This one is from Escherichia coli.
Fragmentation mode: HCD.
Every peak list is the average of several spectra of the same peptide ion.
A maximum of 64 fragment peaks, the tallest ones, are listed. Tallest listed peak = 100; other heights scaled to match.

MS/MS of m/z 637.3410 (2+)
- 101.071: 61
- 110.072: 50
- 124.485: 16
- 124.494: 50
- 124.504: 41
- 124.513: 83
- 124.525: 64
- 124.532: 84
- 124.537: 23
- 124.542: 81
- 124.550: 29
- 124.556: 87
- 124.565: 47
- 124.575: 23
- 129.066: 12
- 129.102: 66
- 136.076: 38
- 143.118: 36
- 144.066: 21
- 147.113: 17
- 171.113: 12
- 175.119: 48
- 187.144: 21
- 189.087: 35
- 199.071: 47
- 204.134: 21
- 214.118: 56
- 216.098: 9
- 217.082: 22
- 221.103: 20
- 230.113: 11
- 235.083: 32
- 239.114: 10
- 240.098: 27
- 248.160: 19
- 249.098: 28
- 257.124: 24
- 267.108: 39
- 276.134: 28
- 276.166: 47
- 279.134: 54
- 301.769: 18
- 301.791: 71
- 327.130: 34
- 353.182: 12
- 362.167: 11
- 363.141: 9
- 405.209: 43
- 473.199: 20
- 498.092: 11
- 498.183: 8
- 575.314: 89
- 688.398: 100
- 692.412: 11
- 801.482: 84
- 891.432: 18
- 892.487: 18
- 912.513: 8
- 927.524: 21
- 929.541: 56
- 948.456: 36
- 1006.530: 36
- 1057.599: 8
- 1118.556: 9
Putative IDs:
1. DTQQLLK(ac)ETR, probability 0.99
Molecular formula: C53H92N16O20 | Matched intensity: 33% | Source protein: Flavodoxin/ferredoxin--NADP reductase (fpr, P28861) | Protein positions: 220-229 | Organism: Escherichia coli | Residues whose order the peaks leave open: D1-T2
Interpreted peaks: y5+ (688.398); y4+ (575.314); y6+ (801.482); imm(Q) (101.071); y7+ (929.541); y1+ (175.119); y2+ (276.166); b2-H2O+ (199.071); y3+ (405.209); imm(K(ac)) (143.118); a2+ (189.087); b3-H2O+ (327.130); b2+ (217.082); b4+ (473.199); y7-NH3+ (912.513); y8+ (1057.599)